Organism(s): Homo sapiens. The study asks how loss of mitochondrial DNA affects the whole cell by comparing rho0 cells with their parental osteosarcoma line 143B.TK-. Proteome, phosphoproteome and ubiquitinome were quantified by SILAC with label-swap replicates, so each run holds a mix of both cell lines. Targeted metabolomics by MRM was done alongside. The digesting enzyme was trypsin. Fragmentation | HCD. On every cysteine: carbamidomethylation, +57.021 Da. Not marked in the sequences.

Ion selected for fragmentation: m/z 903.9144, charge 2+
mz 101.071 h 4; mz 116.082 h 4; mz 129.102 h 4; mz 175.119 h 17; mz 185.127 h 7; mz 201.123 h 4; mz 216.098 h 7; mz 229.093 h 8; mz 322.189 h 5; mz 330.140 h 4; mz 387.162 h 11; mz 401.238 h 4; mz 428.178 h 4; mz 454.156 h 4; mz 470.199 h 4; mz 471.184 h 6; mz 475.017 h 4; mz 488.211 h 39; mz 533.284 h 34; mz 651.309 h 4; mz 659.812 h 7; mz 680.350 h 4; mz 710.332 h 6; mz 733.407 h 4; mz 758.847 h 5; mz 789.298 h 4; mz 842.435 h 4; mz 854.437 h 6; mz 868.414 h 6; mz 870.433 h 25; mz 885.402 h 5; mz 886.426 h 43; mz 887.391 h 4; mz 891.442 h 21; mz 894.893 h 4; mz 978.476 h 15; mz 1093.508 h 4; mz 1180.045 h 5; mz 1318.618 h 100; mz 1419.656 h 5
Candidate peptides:
#1 SANNTPENSPNFPNFR selected as M+1 [90%]
Modifications: none
Molecular formula: C77H112N24O27
Calculated monoisotopic mass: 1804.8129 Da
Intensity explained: 67%
From protein: Bromodomain adjacent to zinc finger domain protein 1A (BAZ1A, Q9NRL2)
Organism: Homo sapiens
Residues the ladder does not order: S1-N4, P6-N8, P10-N11, P13-N14
Interpreted peaks: 175.12 y1, 216.10 int NT, 229.09 int NN, 322.19 y2, 330.14 int NNT, 387.16 b4, 428.18 int PENS, 470.20 b5-H2O, 471.18 b5-NH3, 488.21 b5, 533.28 y4, 659.81 y11^2, 680.35 y5, 710.33 y12^2, 758.85 y13-NH3^2, 891.44 y7, 894.89 p-NH3^2, 978.48 y8, 1318.62 y11, 1419.66 y12